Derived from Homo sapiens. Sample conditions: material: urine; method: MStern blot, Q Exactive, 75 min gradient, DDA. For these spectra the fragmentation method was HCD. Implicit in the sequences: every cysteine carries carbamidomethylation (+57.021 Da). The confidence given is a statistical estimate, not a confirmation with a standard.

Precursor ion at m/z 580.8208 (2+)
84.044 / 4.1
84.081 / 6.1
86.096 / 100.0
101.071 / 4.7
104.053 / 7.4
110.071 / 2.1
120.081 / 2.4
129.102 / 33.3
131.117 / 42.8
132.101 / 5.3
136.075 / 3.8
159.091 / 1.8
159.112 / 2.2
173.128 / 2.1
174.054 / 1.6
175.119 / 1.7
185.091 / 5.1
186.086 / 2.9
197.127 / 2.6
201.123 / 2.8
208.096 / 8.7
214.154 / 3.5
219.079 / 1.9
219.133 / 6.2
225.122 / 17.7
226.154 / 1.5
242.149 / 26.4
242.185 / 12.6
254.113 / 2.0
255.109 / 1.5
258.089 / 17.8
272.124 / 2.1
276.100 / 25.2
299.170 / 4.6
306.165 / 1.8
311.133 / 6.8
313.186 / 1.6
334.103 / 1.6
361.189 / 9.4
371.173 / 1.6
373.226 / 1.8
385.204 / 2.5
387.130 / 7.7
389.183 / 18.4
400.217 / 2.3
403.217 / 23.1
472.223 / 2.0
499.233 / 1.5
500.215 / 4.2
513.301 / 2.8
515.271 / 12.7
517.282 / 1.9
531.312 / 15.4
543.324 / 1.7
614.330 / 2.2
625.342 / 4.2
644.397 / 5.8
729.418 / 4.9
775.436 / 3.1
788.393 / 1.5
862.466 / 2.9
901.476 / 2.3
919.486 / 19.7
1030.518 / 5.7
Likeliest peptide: LQGSMLKPSSL
Est. probability: 0.99
PTMs: none; Formula: C50H89N13O16S; Protein: Pro-epidermal growth factor (EGF, P01133); Residues the ladder does not order: L1-Q2
Fragment assignments:
84.044 / 4.1 <imm(Q-NH3)>
84.081 / 6.1 <imm(K-NH3)>
86.096 / 100.0 <imm(L/I)>
101.071 / 4.7 <imm(Q)>
104.053 / 7.4 <imm(M)>
110.071 / 2.1 <unassigned>
120.081 / 2.4 <unassigned>
129.102 / 33.3 <unassigned>
131.117 / 42.8 <unassigned>
132.101 / 5.3 <y1>
136.075 / 3.8 <unassigned>
159.091 / 1.8 <unassigned>
159.112 / 2.2 <unassigned>
173.128 / 2.1 <unassigned>
174.054 / 1.6 <unassigned>
175.119 / 1.7 <unassigned>
185.091 / 5.1 <int PS>
186.086 / 2.9 <int QG>
197.127 / 2.6 <unassigned>
201.123 / 2.8 <y2-H2O>
208.096 / 8.7 <unassigned>
214.154 / 3.5 <a2>
219.079 / 1.9 <int SM>
219.133 / 6.2 <y2>
225.122 / 17.7 <b2-NH3>
226.154 / 1.5 <int KP>
242.149 / 26.4 <b2>
242.185 / 12.6 <int LK>
254.113 / 2.0 <int PSS-H2O>
255.109 / 1.5 <unassigned>
258.089 / 17.8 <int GSM-H2O>
272.124 / 2.1 <int PSS>
276.100 / 25.2 <int GSM>
299.170 / 4.6 <b3>
306.165 / 1.8 <y3>
311.133 / 6.8 <unassigned>
313.186 / 1.6 <int KPS>
334.103 / 1.6 <unassigned>
361.189 / 9.4 <unassigned>
371.173 / 1.6 <unassigned>
373.226 / 1.8 <int MLK>
385.204 / 2.5 <y4-H2O>
387.130 / 7.7 <unassigned>
389.183 / 18.4 <int GSML>
400.217 / 2.3 <int KPSS>
403.217 / 23.1 <y4>
472.223 / 2.0 <unassigned>
499.233 / 1.5 <b5-H2O>
500.215 / 4.2 <b5-NH3>
513.301 / 2.8 <y5-H2O>
515.271 / 12.7 <b10^2>
517.282 / 1.9 <unassigned>
531.312 / 15.4 <y5>
543.324 / 1.7 <unassigned>
614.330 / 2.2 <unassigned>
625.342 / 4.2 <unassigned>
644.397 / 5.8 <y6>
729.418 / 4.9 <unassigned>
775.436 / 3.1 <y7>
788.393 / 1.5 <unassigned>
862.466 / 2.9 <y8>
901.476 / 2.3 <y9-H2O>
919.486 / 19.7 <y9>
1030.518 / 5.7 <y10-NH3>